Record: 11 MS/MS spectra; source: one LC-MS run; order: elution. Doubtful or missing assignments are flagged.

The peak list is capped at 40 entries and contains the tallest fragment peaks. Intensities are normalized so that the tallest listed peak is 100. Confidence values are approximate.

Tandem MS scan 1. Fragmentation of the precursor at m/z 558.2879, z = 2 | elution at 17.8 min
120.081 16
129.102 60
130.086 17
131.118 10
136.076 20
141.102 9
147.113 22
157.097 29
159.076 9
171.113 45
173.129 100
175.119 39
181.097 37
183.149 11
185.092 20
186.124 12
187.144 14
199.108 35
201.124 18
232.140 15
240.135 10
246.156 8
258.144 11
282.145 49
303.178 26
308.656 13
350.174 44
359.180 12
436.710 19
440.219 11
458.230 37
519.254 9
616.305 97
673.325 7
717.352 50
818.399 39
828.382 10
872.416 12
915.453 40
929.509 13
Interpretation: SLPTTPSEQR
Assignment confidence: 99%
Error: -0.5 ppm
Termini: one end was not made by the enzyme
Peak annotations:
m/z 157.097: internal PS-CO
m/z 171.113: internal PT-CO
m/z 173.129: a2
m/z 175.119: y1
m/z 181.097: internal PT-H2O
m/z 185.092: internal PS
m/z 199.108: internal PT
m/z 201.124: b2
m/z 303.178: y2
m/z 308.656: y5++
m/z 350.174: y6-H2O++
m/z 359.180: y6++
m/z 458.230: y8++
m/z 519.254: y4
m/z 616.305: y5
m/z 717.352: y6
m/z 818.399: y7
m/z 915.453: y8

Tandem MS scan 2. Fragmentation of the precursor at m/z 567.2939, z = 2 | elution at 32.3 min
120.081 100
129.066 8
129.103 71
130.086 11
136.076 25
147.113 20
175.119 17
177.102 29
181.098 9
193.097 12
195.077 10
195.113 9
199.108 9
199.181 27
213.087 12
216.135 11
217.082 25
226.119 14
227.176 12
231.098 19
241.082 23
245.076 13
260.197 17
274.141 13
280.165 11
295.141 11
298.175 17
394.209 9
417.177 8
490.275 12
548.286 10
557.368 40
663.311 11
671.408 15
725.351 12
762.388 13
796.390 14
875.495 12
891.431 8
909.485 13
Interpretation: EEGFNPTVIK
Assignment confidence: 99%
Error: -2.8 ppm
Termini: one end was not made by the enzyme
Peak annotations:
m/z 120.081: Imm-F
m/z 129.103: y1-H2O
m/z 130.086: y1-NH3
m/z 147.113: y1
m/z 231.098: a2
m/z 241.082: b2-H2O
m/z 260.197: y2
m/z 280.165: internal PTV-H2O
m/z 298.175: internal PTV
m/z 557.368: y5
m/z 671.408: y6
m/z 875.495: y8

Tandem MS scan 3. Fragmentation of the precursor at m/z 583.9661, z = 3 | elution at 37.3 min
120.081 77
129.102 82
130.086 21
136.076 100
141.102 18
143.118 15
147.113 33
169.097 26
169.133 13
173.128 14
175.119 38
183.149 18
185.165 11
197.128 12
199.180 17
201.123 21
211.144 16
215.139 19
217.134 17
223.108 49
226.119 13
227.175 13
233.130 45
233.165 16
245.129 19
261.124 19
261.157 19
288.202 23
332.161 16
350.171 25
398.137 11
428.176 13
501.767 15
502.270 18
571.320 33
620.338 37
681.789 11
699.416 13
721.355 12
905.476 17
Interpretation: SYM(+15.99)IPTNDLKPGELR
Assignment confidence: 90%
Error: -0.1 ppm
Termini: one end was not made by the enzyme
Peak annotations:
m/z 136.076: Imm-Y
m/z 175.119: y1
m/z 223.108: a2
m/z 288.202: y2
m/z 398.137: b3
m/z 428.176: internal PTND
m/z 571.320: y5
m/z 620.338: y11++
m/z 699.416: y6

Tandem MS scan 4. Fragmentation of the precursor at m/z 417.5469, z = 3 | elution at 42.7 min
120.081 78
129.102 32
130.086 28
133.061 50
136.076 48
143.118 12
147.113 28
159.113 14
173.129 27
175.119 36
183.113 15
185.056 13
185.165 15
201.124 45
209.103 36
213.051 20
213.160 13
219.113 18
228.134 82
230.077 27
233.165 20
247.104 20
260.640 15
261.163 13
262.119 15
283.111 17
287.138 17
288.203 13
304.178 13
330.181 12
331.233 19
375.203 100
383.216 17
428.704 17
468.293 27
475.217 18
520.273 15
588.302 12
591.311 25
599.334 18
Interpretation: M(+15.99)YLDIMHALK
Assignment confidence: 55%
Close rivals: MYLDIM(+15.99)HALK - 10%
The peaks do not settle the modification site.
Peak annotations for the leading candidate:
m/z 129.102: y1-H2O
m/z 130.086: y1-NH3
m/z 136.076: Imm-Y
m/z 147.113: y1
m/z 283.111: a2
m/z 331.233: y3
m/z 468.293: y4
m/z 475.217: b4-CH4SO
m/z 588.302: b5-CH4SO
m/z 599.334: y5

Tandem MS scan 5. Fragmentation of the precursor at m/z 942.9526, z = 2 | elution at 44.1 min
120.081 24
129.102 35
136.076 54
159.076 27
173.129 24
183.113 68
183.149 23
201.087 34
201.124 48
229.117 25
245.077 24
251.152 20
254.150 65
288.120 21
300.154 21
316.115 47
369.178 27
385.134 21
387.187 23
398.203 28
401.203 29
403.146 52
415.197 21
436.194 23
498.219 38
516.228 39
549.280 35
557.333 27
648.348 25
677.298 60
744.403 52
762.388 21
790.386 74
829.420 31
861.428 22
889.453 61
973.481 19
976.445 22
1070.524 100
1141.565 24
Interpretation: LSAEDLDAPGSPNSHIVY
Assignment confidence: 90%
Error: +0.3 ppm
Termini: one end was not made by the enzyme
Peak annotations:
m/z 136.076: Imm-Y
m/z 173.129: a2
m/z 183.113: b2-H2O
m/z 201.124: b2
m/z 254.150: b3-H2O
m/z 288.120: internal SAE
m/z 300.154: internal LDA
m/z 316.115: internal AED
m/z 401.203: b4
m/z 403.146: internal SAED
m/z 436.194: internal PNSH
m/z 498.219: b5-H2O
m/z 516.228: b5
m/z 549.280: internal PNSHI
m/z 648.348: internal PNSHIV
m/z 829.420: y7
m/z 973.481: y9
m/z 1070.524: y10
m/z 1141.565: y11

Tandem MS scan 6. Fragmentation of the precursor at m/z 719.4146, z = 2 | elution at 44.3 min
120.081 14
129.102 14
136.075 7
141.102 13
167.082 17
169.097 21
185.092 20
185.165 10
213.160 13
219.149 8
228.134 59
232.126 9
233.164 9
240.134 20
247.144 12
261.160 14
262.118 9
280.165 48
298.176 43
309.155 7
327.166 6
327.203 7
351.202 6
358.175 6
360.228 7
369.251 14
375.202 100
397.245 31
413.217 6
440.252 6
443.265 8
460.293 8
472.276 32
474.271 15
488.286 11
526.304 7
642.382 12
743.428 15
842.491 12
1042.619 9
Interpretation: GVPAASLVTPADVIK
Assignment confidence: 75%
Peak annotations:
m/z 129.102: a2
m/z 642.382: y6
m/z 743.428: y7
m/z 842.491: y8
m/z 1042.619: y10

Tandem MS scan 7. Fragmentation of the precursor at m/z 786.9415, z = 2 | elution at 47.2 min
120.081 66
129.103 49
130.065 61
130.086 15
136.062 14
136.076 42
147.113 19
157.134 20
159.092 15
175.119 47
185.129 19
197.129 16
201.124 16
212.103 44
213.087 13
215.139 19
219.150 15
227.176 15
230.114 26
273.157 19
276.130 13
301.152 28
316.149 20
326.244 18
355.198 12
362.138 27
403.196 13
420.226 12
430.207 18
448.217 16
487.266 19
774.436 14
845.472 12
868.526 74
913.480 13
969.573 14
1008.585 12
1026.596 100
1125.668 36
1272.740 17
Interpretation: ATGAFVGTPAEVALIR
Assignment confidence: 90%
Error: +0.8 ppm
Termini: one end was not made by the enzyme
Peak annotations:
m/z 120.081: Imm-F
m/z 157.134: internal AL-CO
m/z 175.119: y1
m/z 185.129: internal AL
m/z 212.103: b3-H2O
m/z 227.176: internal LI
m/z 230.114: b3
m/z 273.157: a4
m/z 301.152: b4
m/z 355.198: internal VGTP
m/z 420.226: a5
m/z 430.207: b5-H2O
m/z 448.217: b5
m/z 868.526: y8
m/z 969.573: y9
m/z 1008.585: y10-H2O
m/z 1026.596: y10
m/z 1125.668: y11
m/z 1272.740: y12

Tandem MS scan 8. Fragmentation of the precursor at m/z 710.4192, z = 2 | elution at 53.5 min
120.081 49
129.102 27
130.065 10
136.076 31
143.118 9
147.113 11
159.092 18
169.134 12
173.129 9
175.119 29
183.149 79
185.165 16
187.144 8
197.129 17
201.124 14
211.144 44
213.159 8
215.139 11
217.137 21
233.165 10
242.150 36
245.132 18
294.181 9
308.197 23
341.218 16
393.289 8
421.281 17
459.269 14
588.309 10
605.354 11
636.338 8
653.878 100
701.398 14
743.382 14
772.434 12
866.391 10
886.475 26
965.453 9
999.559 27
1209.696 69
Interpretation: LPPILNALEVQGR
Assignment confidence: 99%
Error: -0.5 ppm
Termini: one end was not made by the enzyme
Peak annotations:
m/z 175.119: y1
m/z 183.149: a2
m/z 211.144: b2
m/z 308.197: b3
m/z 341.218: internal ILN
m/z 393.289: a4
m/z 421.281: b4
m/z 459.269: y4
m/z 588.309: y5
m/z 605.354: y11++
m/z 653.878: y12++
m/z 701.398: y6
m/z 772.434: y7
m/z 886.475: y8
m/z 999.559: y9
m/z 1209.696: y11

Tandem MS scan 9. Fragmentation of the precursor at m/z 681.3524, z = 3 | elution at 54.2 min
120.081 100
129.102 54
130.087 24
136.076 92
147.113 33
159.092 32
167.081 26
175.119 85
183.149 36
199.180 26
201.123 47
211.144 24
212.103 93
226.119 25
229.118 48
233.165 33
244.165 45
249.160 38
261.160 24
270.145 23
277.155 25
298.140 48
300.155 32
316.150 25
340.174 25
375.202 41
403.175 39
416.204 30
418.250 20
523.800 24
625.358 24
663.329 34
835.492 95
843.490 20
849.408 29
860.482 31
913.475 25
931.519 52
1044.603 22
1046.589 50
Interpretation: ADIYILDDPLSAVDTHVGK
Assignment confidence: 60%
Peak annotations:
m/z 129.102: y1-H2O
m/z 130.087: y1-NH3
m/z 136.076: Imm-Y
m/z 147.113: y1
m/z 300.155: b3
m/z 913.475: y9

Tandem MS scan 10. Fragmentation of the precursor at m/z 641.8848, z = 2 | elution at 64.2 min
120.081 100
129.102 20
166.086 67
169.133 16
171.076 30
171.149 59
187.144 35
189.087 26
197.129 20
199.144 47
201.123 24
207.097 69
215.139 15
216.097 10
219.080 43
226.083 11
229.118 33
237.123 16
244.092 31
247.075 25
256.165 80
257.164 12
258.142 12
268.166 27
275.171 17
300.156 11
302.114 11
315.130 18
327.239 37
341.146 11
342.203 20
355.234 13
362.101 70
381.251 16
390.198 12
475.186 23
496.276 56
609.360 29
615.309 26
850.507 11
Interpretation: VVGVPVALDLITS
Assignment confidence: 80%
Peak annotations:
m/z 171.149: a2
m/z 189.087: y2-H2O
m/z 199.144: b2
m/z 207.097: y2
m/z 256.165: b3
m/z 268.166: internal PVA
m/z 300.156: internal ALD
m/z 327.239: a4
m/z 342.203: internal LDL
m/z 355.234: b4
m/z 381.251: internal PVAL
m/z 496.276: internal PVALD
m/z 609.360: internal PVALDL
m/z 850.507: b9

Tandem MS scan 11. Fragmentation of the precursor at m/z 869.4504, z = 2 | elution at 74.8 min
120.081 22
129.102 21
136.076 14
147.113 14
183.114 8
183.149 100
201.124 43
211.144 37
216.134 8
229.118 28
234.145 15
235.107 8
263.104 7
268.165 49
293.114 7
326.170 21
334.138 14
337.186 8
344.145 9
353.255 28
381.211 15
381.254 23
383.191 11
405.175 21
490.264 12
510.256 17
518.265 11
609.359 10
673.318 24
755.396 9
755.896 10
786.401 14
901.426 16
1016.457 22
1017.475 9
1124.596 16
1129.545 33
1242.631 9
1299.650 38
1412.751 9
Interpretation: DLPLGLLDDIYEFSK
Assignment confidence: 99%
Error: -0.6 ppm
Termini: one end was not made by the enzyme
Peak annotations:
m/z 120.081: Imm-F
m/z 129.102: y1-H2O
m/z 136.076: Imm-Y
m/z 147.113: y1
m/z 183.149: internal LP-CO
m/z 201.124: a2
m/z 211.144: internal LP
m/z 216.134: y2-H2O
m/z 229.118: b2
m/z 234.145: y2
m/z 235.107: internal FS
m/z 268.165: internal PLG
m/z 293.114: internal YE
m/z 326.170: b3
m/z 344.145: internal LDD
m/z 381.211: y3
m/z 510.256: y4
m/z 609.359: b6
m/z 673.318: y5
m/z 755.396: y13++
m/z 755.896: y13++ iso1
m/z 786.401: y6
m/z 901.426: y7
m/z 1016.457: y8
m/z 1129.545: y9
m/z 1242.631: y10
m/z 1299.650: y11

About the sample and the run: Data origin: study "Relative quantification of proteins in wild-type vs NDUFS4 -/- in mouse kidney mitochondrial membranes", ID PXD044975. Taxonomy: Mus musculus. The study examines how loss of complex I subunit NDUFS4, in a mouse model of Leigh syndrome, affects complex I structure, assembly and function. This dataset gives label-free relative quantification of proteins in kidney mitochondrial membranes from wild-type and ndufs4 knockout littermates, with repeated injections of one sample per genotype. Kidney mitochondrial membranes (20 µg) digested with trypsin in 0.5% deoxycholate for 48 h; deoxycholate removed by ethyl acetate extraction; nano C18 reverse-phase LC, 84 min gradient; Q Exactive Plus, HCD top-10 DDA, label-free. Conditions of this sample: material: kidney mitochondrial membranes; genotype: wild type; health: healthy; time: age 4-5 weeks. Peptides were generated by digestion with trypsin. Which fragmentation method? HCD.